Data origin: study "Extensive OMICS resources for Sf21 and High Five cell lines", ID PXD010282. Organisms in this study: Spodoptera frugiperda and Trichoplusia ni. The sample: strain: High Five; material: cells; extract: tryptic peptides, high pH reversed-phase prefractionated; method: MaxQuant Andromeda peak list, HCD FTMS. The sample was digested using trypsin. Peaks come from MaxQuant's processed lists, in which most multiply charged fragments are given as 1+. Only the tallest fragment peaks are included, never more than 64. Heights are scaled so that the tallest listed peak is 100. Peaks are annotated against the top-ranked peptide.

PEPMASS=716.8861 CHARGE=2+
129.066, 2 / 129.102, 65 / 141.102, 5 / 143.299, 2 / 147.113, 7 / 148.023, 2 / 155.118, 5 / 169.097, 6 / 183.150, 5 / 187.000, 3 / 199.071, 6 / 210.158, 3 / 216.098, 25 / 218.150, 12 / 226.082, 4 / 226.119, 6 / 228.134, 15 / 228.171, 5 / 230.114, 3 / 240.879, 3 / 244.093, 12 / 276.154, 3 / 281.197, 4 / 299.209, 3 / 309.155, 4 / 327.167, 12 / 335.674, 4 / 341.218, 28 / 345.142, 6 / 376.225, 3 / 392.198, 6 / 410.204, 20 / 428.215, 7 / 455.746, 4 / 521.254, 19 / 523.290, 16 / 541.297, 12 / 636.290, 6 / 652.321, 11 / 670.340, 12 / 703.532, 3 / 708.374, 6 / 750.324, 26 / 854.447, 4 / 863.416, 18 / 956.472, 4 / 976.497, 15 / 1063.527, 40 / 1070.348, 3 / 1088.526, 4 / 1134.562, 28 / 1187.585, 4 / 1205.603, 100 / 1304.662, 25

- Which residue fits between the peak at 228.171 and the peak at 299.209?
  A residue mass of 71.037, that of alanine (A), matches the observed gap of 71.038.

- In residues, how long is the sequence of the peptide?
  Peptide length = 14 residues.

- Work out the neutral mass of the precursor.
  1431.758 Da, calculated as (m/z − 1.00728) × 2.

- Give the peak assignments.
  y1-18 129.102
y1 147.113
b2-18 210.158
y2 218.150
internal IN 228.134
b2 228.171
internal AAS 230.114
b3-18 281.197
b3 299.209
internal LIN 341.218
y5 521.254
y6 636.290
parent-17^2+ 708.374
y7 750.324
y8 863.416
y9 976.497
y10 1063.527
y11 1134.562
y12-18 1187.585
y12 1205.603
y13 1304.662

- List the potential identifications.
  KVAASLINDSSEAK
Confidence in the match: firm
Next best: -

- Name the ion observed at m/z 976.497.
  You are looking at y9 at m/z 976.497, which corresponds to the last 9 residues (LINDSSEAK), charge 1+.